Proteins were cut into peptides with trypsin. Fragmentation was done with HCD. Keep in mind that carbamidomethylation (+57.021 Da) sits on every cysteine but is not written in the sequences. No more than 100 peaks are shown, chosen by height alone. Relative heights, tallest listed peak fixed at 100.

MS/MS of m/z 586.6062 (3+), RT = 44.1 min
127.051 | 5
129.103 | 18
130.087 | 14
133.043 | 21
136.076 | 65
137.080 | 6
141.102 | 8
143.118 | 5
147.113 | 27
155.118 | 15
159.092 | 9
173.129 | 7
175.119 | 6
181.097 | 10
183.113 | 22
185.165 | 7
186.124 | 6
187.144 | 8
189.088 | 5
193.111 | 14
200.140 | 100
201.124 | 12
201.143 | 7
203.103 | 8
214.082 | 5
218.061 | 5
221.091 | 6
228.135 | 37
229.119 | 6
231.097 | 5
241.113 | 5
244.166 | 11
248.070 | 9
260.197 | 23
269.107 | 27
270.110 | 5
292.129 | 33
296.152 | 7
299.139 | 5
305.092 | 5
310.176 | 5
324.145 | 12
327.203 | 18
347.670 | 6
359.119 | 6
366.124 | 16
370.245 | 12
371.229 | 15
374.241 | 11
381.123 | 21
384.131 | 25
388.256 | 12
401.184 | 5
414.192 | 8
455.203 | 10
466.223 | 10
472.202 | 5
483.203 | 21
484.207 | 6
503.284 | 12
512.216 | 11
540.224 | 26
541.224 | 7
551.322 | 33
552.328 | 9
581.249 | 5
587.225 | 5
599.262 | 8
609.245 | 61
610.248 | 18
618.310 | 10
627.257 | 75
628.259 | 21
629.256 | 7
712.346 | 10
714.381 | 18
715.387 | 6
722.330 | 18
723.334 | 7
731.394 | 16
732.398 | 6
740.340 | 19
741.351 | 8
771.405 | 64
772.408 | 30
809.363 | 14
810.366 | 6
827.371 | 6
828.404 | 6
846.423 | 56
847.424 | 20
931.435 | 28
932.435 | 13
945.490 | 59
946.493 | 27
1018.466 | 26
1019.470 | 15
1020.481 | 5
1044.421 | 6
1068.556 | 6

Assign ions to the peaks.
129.103,y1-H2O
130.087,y1-NH3
133.043,C(cam) immonium
136.076,Y immonium
137.080,Y immonium isotope
147.113,y1
173.129,internal SL-CO
183.113,internal SL-H2O
201.124,internal SL
218.061,internal CG
221.091,internal GY
241.113,a2
248.070,internal SC
260.197,y2
269.107,b2
270.110,b2 isotope
292.129,internal YQ
305.092,internal SCG
366.124,b3-H2O
370.245,y3-H2O
371.229,y3-NH3
381.123,internal CGY
384.131,b3
388.256,y3
414.192,b8++
466.223,y7++
483.203,b4
484.207,b4 isotope
512.216,internal GYYQ
540.224,b5
541.224,b5 isotope
551.322,y4
552.328,y4 isotope
599.262,a6
609.245,b6-H2O
610.248,b6-H2O isotope
627.257,b6
628.259,b6 isotope
712.346,a7
714.381,y5
715.387,y5 isotope
722.330,b7-H2O
723.334,b7-H2O isotope
740.340,b7
771.405,y6
772.408,y6 isotope
809.363,b8-H2O
810.366,b8-H2O isotope
827.371,b8
931.435,y7
932.435,y7 isotope
1018.466,y8
1019.470,y8 isotope
1020.481,y8 2nd isotope
1044.421,b10

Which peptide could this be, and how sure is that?
HMDVGSLSCGYYQIK [0.99]